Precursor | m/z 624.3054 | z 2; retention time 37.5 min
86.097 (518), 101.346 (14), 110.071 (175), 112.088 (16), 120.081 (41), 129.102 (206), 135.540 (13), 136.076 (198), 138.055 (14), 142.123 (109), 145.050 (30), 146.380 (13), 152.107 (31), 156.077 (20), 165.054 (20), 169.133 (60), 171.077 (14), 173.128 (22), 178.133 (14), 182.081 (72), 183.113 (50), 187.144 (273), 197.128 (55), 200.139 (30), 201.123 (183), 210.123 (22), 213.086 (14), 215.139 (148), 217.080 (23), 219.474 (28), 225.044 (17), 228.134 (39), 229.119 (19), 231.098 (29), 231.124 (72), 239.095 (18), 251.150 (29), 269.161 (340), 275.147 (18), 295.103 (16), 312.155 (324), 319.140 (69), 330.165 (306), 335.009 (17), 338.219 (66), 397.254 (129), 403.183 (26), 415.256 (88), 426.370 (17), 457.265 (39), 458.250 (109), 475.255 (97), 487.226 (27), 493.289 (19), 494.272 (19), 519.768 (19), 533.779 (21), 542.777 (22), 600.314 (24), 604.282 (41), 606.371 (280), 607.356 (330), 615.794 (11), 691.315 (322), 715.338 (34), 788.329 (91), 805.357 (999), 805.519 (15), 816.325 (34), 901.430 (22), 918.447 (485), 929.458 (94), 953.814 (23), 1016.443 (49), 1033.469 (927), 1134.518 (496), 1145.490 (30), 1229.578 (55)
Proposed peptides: {"LTDINSERHY": "99%"}
PTMs: none
Monoisotopic mass: 1246.5942 Da
Error: +1.6 ppm
Backbone bonds with an ion: 8 of 9
From protein: Myotubularin-related protein 5 (SBF1, O95248)
Neutral mass: 1246.596 Da
Residues the ladder does not order: E7-R8
Explained peaks: y6 at 805.357; y8 at 1033.469; immonium L/I at 86.097; y9 at 1134.518; y7 at 918.447; b3-H2O at 312.155; y5 at 691.315; b3 at 330.165; a2 at 187.144; immonium Y at 136.076; int DI-CO at 201.123; immonium H at 110.071; b2 at 215.139; y6-NH3 at 788.329; y1 at 182.081; y2 at 319.140; b2-H2O at 197.128; y8-NH3 at 1016.443; y4 at 604.282; int IN at 228.134; int IN-CO at 200.139; int NSER at 487.226; y6²⁺ at 403.183; int TD at 217.080; int DI at 229.119; immonium R-NH3 at 112.088; p-NH3²⁺ at 615.794

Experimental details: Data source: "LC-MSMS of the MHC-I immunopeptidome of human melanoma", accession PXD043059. The sample is from Homo sapiens. The sample: extract: MHC class I immunoprecipitated peptides. Data were acquired on peptides that had not been treated with a protease. Measured on orbitrap.